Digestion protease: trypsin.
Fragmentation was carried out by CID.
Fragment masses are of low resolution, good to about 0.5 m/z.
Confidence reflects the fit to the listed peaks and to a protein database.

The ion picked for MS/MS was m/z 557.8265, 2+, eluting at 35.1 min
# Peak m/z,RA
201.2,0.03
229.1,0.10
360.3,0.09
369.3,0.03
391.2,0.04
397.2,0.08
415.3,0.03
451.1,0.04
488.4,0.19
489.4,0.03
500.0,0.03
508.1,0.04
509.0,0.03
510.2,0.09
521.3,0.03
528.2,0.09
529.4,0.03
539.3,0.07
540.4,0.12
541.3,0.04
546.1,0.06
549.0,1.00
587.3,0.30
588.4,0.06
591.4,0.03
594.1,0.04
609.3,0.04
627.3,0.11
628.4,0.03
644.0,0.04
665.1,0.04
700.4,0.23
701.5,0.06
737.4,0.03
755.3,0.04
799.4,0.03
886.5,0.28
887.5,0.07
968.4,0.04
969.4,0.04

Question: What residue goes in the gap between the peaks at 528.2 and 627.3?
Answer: The step is 99.1; valine (V) has residue mass 99.1 and matches it.

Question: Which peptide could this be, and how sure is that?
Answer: VESVLVQNVK
Match confidence: 99%

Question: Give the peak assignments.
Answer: 201.2 = a2, 229.1 = b2, 360.3 = y3, 397.2 = b4-H2O, 415.3 = b4, 488.4 = y4, 489.4 = y4 iso1, 510.2 = b5-H2O, 528.2 = b5, 549.0 = precursor-H2O²⁺, 587.3 = y5, 588.4 = y5 iso1, 609.3 = b6-H2O, 627.3 = b6, 628.4 = b6 iso1, 700.4 = y6, 701.5 = y6 iso1, 737.4 = b7-H2O, 755.3 = b7, 799.4 = y7, 886.5 = y8, 887.5 = y8 iso1, 968.4 = b9